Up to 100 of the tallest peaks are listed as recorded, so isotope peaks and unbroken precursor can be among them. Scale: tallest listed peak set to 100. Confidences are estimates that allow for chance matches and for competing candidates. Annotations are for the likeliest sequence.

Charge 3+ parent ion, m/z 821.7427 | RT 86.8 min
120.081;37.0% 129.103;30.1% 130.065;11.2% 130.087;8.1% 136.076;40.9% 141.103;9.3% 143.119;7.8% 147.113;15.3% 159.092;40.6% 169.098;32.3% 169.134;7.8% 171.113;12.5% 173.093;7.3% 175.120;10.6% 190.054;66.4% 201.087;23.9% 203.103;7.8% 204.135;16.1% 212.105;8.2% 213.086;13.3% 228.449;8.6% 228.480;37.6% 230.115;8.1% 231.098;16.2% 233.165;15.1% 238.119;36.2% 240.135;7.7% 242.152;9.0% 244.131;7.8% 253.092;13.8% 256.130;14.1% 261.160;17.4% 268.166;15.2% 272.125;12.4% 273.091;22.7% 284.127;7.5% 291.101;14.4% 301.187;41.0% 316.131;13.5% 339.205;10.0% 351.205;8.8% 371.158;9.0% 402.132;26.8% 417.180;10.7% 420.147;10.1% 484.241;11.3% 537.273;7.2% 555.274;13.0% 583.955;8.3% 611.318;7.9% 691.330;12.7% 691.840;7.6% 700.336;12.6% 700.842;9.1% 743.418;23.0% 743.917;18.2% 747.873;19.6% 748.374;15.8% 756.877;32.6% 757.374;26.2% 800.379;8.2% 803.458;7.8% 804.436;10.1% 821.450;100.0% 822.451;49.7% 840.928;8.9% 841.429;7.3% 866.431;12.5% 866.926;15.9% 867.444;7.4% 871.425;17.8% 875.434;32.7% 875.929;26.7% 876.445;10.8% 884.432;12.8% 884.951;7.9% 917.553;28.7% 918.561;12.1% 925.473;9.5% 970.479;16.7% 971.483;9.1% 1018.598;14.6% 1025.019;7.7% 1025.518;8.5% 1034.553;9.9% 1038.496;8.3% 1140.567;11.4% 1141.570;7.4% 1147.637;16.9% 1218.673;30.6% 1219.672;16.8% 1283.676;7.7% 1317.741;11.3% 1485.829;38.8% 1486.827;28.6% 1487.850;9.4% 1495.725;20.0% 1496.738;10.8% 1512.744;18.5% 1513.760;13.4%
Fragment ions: 147.113 y1 +K, 204.135 y2 +G, 351.205 y3 +F, 917.553 y8, 1018.598 y9 +T, 1147.637 y10 +E, 1218.673 y11 +A, 1317.741 y12 +V, 1485.829 y14 +PA, 743.418 y14++, 190.054 b1 +[Acetyl]-M[Oxidation], 291.101 b2 +T, 420.147 b3 +E, 129.103 y1-H2O, 130.087 y1-NH3, 803.458 y7-NH3, 273.091 b2-H2O, 402.132 b3-H2O, 240.135 internal-AAP, 242.152 internal-AVA, 244.131 internal-TAA, 268.166 internal-PAV, 339.205 internal-APAV, 417.180 internal-TEW, 120.081 immonium F, 159.092 immonium W, 743.917 y14++ iso1, 918.561 y8 iso1, 1219.672 y11 iso1, 1486.827 y14 iso1
Assignment: [Acetyl]-M[Oxidation]TEWETAAPAVAETPDIKLFGK (prob. 99%)
PTMs: acetylation on the N-terminus and oxidation on M1
Molecular formula: C111H171N25O36S
Calculated monoisotopic mass: 2462.2039 Da
Error: +1.0 ppm
Share of listed intensity explained: 35%
Protein's organism: Homo sapiens
Measured neutral mass: 2462.206 Da
Order not shown by the fragments: W4-A8, P9-A10, P15-L19

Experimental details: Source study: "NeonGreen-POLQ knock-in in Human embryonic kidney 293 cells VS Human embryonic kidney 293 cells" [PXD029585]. Taxonomy: Homo sapiens. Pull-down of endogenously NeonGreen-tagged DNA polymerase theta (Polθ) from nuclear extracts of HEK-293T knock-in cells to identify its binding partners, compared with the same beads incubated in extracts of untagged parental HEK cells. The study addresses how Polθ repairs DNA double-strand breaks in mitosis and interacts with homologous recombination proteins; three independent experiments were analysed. Experimental condition: strain: HEK-293T; material: nuclear extract; extract: mNeonGreen-Trap immunoprecipitation. Digestion protease: trypsin. Instrument used: Orbitrap Exploris 480. Fragmentation used: HCD.